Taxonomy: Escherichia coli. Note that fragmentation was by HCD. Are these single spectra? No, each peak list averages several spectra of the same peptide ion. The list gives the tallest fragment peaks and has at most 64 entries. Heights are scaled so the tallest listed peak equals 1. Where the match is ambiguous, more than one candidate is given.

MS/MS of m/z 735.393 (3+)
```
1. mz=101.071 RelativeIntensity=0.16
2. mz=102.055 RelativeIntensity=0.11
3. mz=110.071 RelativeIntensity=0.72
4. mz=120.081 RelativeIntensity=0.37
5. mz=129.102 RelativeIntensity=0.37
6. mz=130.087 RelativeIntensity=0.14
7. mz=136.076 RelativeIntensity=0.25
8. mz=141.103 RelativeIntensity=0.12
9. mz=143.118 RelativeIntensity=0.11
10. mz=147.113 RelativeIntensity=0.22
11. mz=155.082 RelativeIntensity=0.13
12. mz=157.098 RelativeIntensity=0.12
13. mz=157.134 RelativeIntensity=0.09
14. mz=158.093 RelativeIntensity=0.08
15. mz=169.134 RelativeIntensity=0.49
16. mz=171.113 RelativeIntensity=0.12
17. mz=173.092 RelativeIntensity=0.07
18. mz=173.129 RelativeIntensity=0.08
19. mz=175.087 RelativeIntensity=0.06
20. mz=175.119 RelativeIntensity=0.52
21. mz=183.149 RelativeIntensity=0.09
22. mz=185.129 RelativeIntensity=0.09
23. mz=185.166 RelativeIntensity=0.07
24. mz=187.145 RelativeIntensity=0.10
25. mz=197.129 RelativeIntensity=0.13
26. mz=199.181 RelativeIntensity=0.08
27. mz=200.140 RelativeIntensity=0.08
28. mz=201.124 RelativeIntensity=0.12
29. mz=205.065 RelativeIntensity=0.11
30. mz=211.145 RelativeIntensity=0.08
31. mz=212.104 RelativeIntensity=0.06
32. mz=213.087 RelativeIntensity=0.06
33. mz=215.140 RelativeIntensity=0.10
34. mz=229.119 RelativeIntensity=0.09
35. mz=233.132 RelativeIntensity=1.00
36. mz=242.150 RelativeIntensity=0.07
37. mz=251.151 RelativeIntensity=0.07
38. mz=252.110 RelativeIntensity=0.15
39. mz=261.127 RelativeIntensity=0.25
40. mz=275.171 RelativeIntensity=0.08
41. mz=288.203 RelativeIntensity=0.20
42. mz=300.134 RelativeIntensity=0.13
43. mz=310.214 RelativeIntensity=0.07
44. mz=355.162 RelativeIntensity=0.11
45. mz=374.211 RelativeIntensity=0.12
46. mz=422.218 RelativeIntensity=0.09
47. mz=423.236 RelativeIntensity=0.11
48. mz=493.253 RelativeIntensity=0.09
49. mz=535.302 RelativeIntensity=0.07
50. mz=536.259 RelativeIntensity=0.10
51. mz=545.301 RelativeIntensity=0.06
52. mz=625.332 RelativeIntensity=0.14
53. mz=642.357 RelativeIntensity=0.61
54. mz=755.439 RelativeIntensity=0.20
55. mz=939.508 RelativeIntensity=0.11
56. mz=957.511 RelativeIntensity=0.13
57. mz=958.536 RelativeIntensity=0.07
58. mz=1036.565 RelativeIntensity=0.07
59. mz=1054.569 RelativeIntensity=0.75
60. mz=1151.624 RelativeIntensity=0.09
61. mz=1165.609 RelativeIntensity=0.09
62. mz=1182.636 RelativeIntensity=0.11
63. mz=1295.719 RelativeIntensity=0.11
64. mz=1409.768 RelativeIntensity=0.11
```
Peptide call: M[Oxidation]IIGNIHNLQPW[Oxidation]LPQELR (very high)
Mods: oxidation on M1 and oxidation on W12
Molecular formula: C99H158N28O27S
Bonds covered: 12 of 17
From protein: Toxin-antitoxin biofilm protein TabA (tabA, P0AF96)
Order taken from the database: M1-I2, G4-H7, Q15-E16
Matched peaks:
* 233.132 = a2
* 1054.569 = y8
* 110.071 = imm(H)
* 642.357 = y5
* 175.119 = y1
* 261.127 = b2
* 755.439 = y6
* 288.203 = y2
* 101.071 = imm(Q)
* 252.110 = int(HN)
* 625.332 = y5-NH3
* 300.134 = int(PW[Oxidation])
* 197.129 = b2-CH4SO
* 957.511 = y7
* 171.113 = int(IG)
* 374.211 = b3
* 355.162 = int(PQE)
* 143.118 = int(IG-CO)
* 102.055 = imm(E)
* 1409.768 = y11
* 1182.636 = y9
* 939.508 = y7-H2O
* 1295.719 = y10
* 183.149 = int(LP-CO)
* 422.218 = int(GNIH)
* 1165.609 = y9-NH3
* 493.253 = int(HNLQ)
* 158.093 = y1-NH3
* 211.145 = int(LP)
* 310.214 = b3-CH4SO
* 251.151 = int(IH)
* 1036.565 = y8-H2O
* 958.536 = b9-CH4SO
* 242.150 = int(LQ)
* 545.301 = y4